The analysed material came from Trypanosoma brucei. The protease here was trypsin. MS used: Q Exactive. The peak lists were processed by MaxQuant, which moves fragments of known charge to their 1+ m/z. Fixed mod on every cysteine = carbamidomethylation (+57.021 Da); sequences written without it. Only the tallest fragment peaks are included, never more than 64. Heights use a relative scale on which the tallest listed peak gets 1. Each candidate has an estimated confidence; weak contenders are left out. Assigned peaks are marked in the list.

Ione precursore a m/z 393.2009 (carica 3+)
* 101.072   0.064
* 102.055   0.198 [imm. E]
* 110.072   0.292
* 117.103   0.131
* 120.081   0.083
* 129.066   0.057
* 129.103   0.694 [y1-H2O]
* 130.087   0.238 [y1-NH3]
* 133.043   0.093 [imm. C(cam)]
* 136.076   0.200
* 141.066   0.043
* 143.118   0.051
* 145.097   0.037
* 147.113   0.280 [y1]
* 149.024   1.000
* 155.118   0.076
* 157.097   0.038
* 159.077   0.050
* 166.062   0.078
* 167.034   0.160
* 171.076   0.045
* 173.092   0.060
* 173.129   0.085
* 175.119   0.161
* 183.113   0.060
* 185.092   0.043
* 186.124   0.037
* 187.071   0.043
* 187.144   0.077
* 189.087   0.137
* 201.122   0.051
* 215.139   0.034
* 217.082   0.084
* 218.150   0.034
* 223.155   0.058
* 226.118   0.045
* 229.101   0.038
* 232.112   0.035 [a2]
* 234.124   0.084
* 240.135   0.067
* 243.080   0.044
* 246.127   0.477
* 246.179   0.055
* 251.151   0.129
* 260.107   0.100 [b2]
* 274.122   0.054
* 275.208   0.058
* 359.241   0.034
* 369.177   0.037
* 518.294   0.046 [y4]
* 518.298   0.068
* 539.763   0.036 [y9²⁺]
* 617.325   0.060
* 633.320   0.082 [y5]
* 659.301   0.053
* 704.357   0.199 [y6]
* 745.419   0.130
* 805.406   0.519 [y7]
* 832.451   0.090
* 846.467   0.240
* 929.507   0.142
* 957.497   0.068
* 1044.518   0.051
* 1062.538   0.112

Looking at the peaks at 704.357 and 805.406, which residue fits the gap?
The gap equals 101.049 and corresponds to threonine (T), which has a residue mass of 101.048.

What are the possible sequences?
VCITADNKEK (prob. 0.98)